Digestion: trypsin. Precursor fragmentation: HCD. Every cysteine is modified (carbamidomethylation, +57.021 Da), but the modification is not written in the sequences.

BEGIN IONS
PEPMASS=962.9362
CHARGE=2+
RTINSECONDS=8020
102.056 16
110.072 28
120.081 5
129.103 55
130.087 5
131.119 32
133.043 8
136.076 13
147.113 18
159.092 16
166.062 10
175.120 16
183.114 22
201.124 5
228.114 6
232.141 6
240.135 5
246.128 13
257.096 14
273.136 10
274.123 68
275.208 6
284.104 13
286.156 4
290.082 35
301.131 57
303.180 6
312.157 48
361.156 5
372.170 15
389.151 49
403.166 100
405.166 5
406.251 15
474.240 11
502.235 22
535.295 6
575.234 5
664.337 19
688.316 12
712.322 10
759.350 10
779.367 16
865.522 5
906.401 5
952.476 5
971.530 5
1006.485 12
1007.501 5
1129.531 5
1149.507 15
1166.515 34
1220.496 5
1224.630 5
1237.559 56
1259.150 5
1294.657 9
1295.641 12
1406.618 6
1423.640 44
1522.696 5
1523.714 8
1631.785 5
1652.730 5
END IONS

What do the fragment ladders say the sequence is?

Given a precursor m/z of 962.9362 and a charge of 2+, the neutral mass equals 1923.858 Da.

y ions: C-terminus first, starting mass water plus a proton (19.018):
y1 147.113: +128.095 = K
y2 275.208: +128.095 = K
y3 406.251: +131.043 = M
y4 535.295: +129.044 = E
y5 664.337: +129.042 = E
y6 779.367: +115.030 = D
y8 1006.485: +227.118 = a gap (could be L/I + N, or Q + V, in either order)
y9 1166.515: +160.030 = C(+57.02)
y10 1237.559: +71.044 = A
y11 1423.640: +186.081 = W
y12 1522.696: +99.056 = V
Between the last y ion and the whole peptide (MH+): 402.17 = an unread stretch

The b ladder begins at 1.007 (a proton) and is read from the N-terminus:
b2 274.123: +273.116 = a gap (could be C(+57.02) + L/I, or S + W, in either order)
b3 403.166: +129.043 = E
b4 502.235: +99.069 = V
b5 688.316: +186.081 = W
b6 759.350: +71.034 = A

Putting the steps together: [gap 273.116]EVWAC[gap 227.118]DEEMKK. This is not a full sequence.

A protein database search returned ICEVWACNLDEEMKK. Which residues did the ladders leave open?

IC[Carbamidomethyl] accounts for the 273.116 gap (calc. 273.115).
NL accounts for the 227.118 gap (calc. 227.127).
Its calculated mass is 1923.853 Da, and the precursor gives 1923.858.

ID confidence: near certain, 99%
Explained peaks:
| m/z | ion |
|---|---|
| 403.166 | b3 |
| 274.123 | b2 |
| 1237.559 | y10 |
| 129.103 | y1-H2O |
| 389.151 | int CEV |
| 1423.640 | y11 |
| 290.082 | int CE |
| 1166.515 | y9 |
| 502.235 | b4 |
| 664.337 | y5 |
| 147.113 | y1 |
| 159.092 | imm W |
| 779.367 | y6 |
| 102.056 | imm E |
| 406.251 | y3 |
| 1149.507 | y9-NH3 |
| 246.128 | a2 |
| 688.316 | b5 |
| 1006.485 | y8 |
| 474.240 | a4 |
| 759.350 | b6 |
| 712.322 | y11++ |
| 133.043 | imm C(cam) |
| 275.208 | y2 |
| 1406.618 | y11-NH3 |
| 535.295 | y4 |
| 130.087 | y1-NH3 |
| 575.234 | int CEVW |
| 1522.696 | y12 |
| 906.401 | y14++ |
| 286.156 | int VW |